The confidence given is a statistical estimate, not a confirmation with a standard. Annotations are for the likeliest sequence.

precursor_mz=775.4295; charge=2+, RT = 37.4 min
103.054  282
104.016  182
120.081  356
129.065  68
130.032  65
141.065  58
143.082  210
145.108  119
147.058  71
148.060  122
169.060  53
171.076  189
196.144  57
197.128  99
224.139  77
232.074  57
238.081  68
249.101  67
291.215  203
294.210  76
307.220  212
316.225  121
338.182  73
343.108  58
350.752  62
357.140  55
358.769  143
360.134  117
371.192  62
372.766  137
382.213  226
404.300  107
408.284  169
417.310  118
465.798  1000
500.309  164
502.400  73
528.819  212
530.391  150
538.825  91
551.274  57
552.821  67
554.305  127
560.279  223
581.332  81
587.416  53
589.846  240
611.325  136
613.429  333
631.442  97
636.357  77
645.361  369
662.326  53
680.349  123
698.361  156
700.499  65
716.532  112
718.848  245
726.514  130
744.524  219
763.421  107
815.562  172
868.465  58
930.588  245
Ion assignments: {"y1": 148.06, "b1": 417.31, "b2": 530.39, "b3": 631.44, "b4": 744.52, "b5": 815.56, "b5++": 408.28, "b6": 930.59, "b6++": 465.80, "b7++": 552.82, "b8++": 581.33, "b9++": 645.36, "y3-H2O": 371.19, "b3-H2O": 613.43, "b4-H2O": 726.51, "b9-H2O++": 636.36, "a2": 502.40, "a4": 716.53, "int C[+71.0371]GQ": 360.13, "whole tag": 145.11}
Peptide call: [+144.1021]-K[+144.1021]ITIADC[+71.0371]GQLE, probability 0.90
Mods: an iTRAQ 4-plex tag on the N-terminus, an iTRAQ 4-plex tag on K1 and propionamide on C7
Molecular formula: C61[13C]6H116N16[15N]2O21S
Mass error: +1.2 ppm
Matched intensity: 41%
Backbone bonds with an ion: 10 of 10
From protein: Peptidyl-prolyl cis-trans isomerase A (PPIA, P62937)
Neutral mass: 1548.844 Da
Residues the ladder does not order: none

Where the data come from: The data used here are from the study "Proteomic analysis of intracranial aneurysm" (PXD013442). The sample was obtained from Homo sapiens. The study examines the proteomic basis of intracranial aneurysm formation, rupture and subsequent cerebral vasospasm. Pooled brain vessel tissue and serum from three patient subgroups with intracranial aneurysm and a control group without cerebrovascular disorder were compared by iTRAQ labelling, with each run holding all four groups. The sample: material: brain vessel tissue; groups in itraq mix: control and three intracranial aneurysm subgroups (pooled). Digestion protease: trypsin. Acquired on LTQ Orbitrap with HCD.